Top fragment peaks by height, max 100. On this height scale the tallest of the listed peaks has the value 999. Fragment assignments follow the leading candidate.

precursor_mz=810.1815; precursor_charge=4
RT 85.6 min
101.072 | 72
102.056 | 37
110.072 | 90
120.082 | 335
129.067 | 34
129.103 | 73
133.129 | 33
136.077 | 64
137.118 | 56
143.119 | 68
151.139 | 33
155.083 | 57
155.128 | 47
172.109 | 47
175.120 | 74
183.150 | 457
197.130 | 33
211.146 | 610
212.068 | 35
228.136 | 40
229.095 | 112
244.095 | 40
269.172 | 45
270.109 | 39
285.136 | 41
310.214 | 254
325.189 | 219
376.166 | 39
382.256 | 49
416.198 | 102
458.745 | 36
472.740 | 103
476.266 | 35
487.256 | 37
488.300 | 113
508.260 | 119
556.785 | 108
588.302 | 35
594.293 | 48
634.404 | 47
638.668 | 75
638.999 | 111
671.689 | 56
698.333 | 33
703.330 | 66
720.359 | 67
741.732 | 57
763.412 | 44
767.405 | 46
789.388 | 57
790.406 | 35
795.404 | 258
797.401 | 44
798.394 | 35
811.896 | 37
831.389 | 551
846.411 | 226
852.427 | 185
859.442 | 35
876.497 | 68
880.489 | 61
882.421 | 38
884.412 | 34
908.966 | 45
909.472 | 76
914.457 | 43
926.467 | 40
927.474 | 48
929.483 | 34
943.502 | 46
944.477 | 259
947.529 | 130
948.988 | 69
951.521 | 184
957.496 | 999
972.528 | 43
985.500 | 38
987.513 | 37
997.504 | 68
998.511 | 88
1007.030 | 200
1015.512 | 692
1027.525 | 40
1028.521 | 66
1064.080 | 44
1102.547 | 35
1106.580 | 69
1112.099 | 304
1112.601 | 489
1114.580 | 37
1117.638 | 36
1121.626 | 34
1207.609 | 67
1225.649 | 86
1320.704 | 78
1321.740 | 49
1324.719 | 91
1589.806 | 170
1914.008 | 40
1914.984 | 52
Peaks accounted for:
* 175.12 = y1 +R
* 488.30 = y4 +GQK
* 789.39 = y7 +GED
* 846.41 = y8 +G
* 1207.61 = y11 +TFL
* 1320.70 = y12 +L
* 1589.81 = y15 +PGD
* 795.40 = y15++
* 852.43 = y16++ +N
* 908.97 = y17++ +L
* 957.50 = y18++ +P
* 638.67 = y18+++
* 1007.03 = y19++ +V
* 671.69 = y19+++
* 1112.10 = y21++ +PI
* 741.73 = y21+++
* 487.26 = b5
* 588.30 = b6 +T
* 703.33 = b7 +D
* 831.39 = b8 +Q
* 416.20 = b8++
* 944.48 = b9 +L
* 472.74 = b9++
* 1015.51 = b10 +A
* 508.26 = b10++
* 556.79 = b11++ +P
* 1225.65 = b12 +I
* 1324.72 = b13 +V
* 948.99 = y18-NH3++
* 998.51 = y19-NH3++
* 926.47 = b9-H2O
* 997.50 = b10-H2O
* 987.51 = a10
* 155.08 = internal PG
* 183.15 = internal PI-CO
* 197.13 = internal VP
* 211.15 = internal PI
* 228.14 = internal LN
* 244.10 = internal DQ
* 270.11 = internal PGD
* 310.21 = internal PIV
* 325.19 = internal PLN
* 594.29 = internal PLNPGD
* 101.07 = immonium Q
* 102.06 = immonium E
* 120.08 = immonium F
* 639.00 = y18+++ 13C
* 909.47 = y17++ 13C
* 1112.60 = y21++ 13C
ID: KGTAETDQLAPIVPLNPGDLTFLGGEDGQKR, probability 99%
Modified residues: none
Theoretical neutral mass: 3236.6677 Da
Explained intensity: 76%
From protein: Mediator of RNA polymerase II transcription subunit 12 (MED12, Q93074)
Location: 785-815
Observed mass: 3236.697 Da
Order not shown by the fragments: K1-E5, P17-D19, T21-L23, G25-D27, G28-K30

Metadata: Species: Homo sapiens. The sample: extract: whole proteome; method: triplex SILAC (light/medium/heavy), basic reversed-phase fractionation, Q Exactive; silac mix: light DMSO, medium lenalidomide 1 uM, heavy lenalidomide 10 uM; fraction: 16. The peptides come from proteins digested with trypsin. Fragment ions were generated by HCD.